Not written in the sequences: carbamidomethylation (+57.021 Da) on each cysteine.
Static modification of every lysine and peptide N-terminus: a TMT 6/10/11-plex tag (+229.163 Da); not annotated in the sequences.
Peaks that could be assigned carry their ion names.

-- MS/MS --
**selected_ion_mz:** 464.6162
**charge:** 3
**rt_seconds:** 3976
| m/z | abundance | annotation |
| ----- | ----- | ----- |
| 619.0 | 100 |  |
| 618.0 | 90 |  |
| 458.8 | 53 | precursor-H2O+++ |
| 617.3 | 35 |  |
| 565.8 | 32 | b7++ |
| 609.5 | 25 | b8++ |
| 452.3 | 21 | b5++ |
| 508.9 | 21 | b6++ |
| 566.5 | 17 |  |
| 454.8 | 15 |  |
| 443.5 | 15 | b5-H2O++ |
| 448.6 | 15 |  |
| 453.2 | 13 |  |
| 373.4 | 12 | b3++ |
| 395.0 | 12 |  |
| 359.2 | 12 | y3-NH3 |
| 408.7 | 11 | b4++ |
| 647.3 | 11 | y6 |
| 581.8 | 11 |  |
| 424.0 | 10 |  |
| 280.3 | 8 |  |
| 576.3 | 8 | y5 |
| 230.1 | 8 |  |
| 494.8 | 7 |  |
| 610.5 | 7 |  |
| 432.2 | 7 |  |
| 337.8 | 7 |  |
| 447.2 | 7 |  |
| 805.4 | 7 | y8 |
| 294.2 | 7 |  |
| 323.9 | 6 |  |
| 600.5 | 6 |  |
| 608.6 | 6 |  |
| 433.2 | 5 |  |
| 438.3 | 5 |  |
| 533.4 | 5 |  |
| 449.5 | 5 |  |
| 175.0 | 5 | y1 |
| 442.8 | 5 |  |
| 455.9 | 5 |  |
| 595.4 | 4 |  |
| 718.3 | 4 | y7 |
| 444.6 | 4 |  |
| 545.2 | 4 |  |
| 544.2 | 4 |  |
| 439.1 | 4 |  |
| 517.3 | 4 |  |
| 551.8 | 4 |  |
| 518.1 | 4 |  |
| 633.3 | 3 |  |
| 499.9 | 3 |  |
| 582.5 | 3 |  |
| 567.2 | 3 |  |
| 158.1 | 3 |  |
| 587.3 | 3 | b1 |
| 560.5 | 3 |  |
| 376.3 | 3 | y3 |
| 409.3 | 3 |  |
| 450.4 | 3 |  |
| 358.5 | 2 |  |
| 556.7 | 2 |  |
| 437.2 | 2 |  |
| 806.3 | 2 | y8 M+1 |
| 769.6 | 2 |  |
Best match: KSAASLNSR (0.99)
Mods: only the fixed ones | Molecular formula: C53[13C]8H108N16[15N]2O18 | Precursor mass error: -2.2 ppm | Explained intensity: 33% | Cleavages seen: 8 of 8 | Source protein: Serine protease 1 (PRSS1, P00760) | Protein positions: 114-122 | Species: Bos taurus | Precursor neutral mass: 1390.827 Da | Specificity: one end was not made by the enzyme | Order taken from the database: none

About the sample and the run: Species of origin: Rattus norvegicus. Sample conditions: strain: Han Wistar (RjHan:WI); time: 12 weeks on diet; diet: CDAA and CSAA animals mixed in one TMT plex. The proteins had been digested by trypsin. Instrument used: Orbitrap Fusion Lumos. Fragmentation used: CID. Fragment tolerance: 0.5 m/z.